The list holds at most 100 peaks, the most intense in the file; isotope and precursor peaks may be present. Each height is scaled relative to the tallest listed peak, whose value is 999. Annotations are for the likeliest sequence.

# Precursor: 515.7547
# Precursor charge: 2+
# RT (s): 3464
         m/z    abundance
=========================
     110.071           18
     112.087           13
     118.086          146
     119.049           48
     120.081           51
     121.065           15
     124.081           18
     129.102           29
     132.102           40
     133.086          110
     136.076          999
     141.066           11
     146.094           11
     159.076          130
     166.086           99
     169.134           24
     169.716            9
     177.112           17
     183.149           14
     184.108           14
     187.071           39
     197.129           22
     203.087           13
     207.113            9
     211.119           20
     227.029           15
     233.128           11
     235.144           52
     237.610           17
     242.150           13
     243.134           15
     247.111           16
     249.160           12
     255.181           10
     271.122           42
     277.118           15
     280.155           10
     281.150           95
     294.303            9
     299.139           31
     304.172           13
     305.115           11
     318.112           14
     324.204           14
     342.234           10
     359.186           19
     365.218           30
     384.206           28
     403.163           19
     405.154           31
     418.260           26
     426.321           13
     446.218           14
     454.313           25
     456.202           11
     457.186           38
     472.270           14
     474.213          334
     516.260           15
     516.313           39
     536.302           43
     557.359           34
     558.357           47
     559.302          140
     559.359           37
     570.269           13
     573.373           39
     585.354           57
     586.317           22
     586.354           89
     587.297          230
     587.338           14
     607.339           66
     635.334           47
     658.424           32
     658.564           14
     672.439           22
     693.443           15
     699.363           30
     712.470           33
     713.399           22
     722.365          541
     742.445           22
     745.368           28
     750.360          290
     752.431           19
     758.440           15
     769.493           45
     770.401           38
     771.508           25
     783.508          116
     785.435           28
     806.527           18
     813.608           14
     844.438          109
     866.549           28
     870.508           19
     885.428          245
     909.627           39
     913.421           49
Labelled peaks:
  118.086 y1
  281.150 y2
  713.399 y5
  844.438 y6
  187.071 b2
  318.112 b3
  474.213 b4
  237.610 b4^2
  587.297 b5
  750.360 b6
  913.421 b7
  456.202 b4-H2O
  457.186 b4-NH3
  570.269 b5-NH3
  159.076 a2
  446.218 a4
  559.302 a5
  722.365 a6
  885.428 a7
  203.087 int. AM
  359.186 int. AMR
  472.270 int. AMRL
  112.087 imm R-NH3
  136.076 imm Y
Best match: DAMRLYYV - 99%
Modified residues: none; Elemental formula: C47H71N11O13S; Bond coverage: 6 of 7; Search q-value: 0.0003; Species: Homo sapiens; Neutral mass: 1029.495 Da

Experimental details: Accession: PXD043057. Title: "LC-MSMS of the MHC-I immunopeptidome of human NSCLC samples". The sample originates from Homo sapiens. Sample details: material: lung tumor tissue; clinical group: non-small cell lung carcinoma; extract: MHC class I immunoprecipitation (W6/32), eluted peptides. Protease treatment was omitted before the peptides were measured. Mass spectrometer used: orbitrap.